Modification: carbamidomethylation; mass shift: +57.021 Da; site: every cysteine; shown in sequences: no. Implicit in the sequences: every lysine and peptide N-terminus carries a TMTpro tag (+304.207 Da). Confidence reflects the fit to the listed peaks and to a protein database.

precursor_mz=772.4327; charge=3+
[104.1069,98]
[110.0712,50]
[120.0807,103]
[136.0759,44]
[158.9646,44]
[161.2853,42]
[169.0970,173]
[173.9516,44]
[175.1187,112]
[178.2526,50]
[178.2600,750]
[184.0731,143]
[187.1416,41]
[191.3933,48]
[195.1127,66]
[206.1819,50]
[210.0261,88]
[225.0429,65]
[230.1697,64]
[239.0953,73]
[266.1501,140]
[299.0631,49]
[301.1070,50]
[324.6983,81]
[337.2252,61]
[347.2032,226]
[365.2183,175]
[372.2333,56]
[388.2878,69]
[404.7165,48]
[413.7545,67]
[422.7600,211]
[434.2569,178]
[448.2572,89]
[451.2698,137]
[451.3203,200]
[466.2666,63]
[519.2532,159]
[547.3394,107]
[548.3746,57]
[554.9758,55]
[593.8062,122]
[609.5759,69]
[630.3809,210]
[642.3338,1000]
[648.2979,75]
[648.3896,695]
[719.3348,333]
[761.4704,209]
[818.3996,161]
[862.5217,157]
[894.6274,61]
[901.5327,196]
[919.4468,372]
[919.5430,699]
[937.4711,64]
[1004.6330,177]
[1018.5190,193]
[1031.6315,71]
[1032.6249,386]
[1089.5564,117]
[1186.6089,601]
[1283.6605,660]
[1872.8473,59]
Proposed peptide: ELTITGLPPAVTVAEGDTAR, 0.99
Modified residues: only the fixed ones
Calculated monoisotopic mass: 2314.2705 Da
Error: +2.5 ppm
Cleavages seen: 17 of 19
Measured neutral mass: 2314.276 Da
Order not fixed by the main ion series: G16-D17, T18-A19
Annotation:
175.1187	y(1)
347.2032	y(3)
519.2532	y(5)
648.2979	y(6)
719.3348	y(7)
818.3996	y(8)
919.4468	y(9)
1018.5190	y(10)
1089.5564	y(11)
1186.6089	y(12)
593.8062	y(12)^2
1283.6605	y(13)
642.3338	y(13)^2
434.2569	b(1)
547.3394	b(2)
648.3896	b(3)
761.4704	b(4)
862.5217	b(5)
919.5430	b(6)
1032.6249	b(7)
630.3809	b(3)-18
901.5327	b(6)-18
1004.6330	a(7)
169.0970	int. PA
195.1127	int. PP
266.1501	int. PPA
365.2183	int. GLPP
466.2666	int. PPAVT

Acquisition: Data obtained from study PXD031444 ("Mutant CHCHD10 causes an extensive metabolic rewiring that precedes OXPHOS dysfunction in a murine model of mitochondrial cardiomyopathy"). Taxon: Mus musculus. Protease for the digest: trypsin. How were the spectra acquired? On Orbitrap Fusion Lumos, using HCD.